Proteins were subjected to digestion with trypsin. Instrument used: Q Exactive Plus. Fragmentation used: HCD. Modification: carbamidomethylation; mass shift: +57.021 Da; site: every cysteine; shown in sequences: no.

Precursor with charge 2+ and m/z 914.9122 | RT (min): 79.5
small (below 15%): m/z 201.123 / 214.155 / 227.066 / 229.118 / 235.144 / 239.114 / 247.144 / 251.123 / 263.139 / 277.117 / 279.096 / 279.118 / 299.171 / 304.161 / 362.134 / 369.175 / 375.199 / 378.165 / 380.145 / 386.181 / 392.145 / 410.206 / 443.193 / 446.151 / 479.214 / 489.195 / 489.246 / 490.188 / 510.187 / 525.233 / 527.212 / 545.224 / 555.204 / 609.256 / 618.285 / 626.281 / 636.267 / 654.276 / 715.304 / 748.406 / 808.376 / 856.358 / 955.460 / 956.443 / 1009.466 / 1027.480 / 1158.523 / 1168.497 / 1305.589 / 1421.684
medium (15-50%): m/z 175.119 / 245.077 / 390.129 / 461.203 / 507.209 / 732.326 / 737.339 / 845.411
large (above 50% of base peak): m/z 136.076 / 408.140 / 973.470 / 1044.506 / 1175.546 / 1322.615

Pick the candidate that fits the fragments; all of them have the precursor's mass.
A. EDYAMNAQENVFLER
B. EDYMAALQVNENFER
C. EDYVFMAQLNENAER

Choice C (EDYVFMAQLNENAER). b and y ions that find a matching peak: 5 for A, 5 for B and 17 for C.

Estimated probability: 99%
Interpreted peaks: 175.119 y1, 304.161 y2, 375.199 y3, 489.246 y4, 618.285 y5, 732.326 y6, 845.411 y7, 973.470 y8, 1044.506 y9, 1175.546 y10, 1322.615 y11, 1421.684 y12, 245.077 b2, 408.140 b3, 507.209 b4, 654.276 b5, 856.358 b7, 715.304 y6-NH3, 955.460 y8-H2O, 956.443 y8-NH3, 1027.480 y9-NH3, 1158.523 y10-NH3, 1305.589 y11-NH3, 227.066 b2-H2O, 390.129 b3-H2O, 489.195 b4-H2O, 636.267 b5-H2O, 380.145 a3, 479.214 a4, 626.281 a5, 235.144 internal YV-CO, 247.144 internal VF, 251.123 internal FM-CO, 263.139 internal YV, 279.096 internal DY, 279.118 internal FM, 378.165 internal DYV, 410.206 internal YVF, 525.233 internal DYVF, 136.076 immonium Y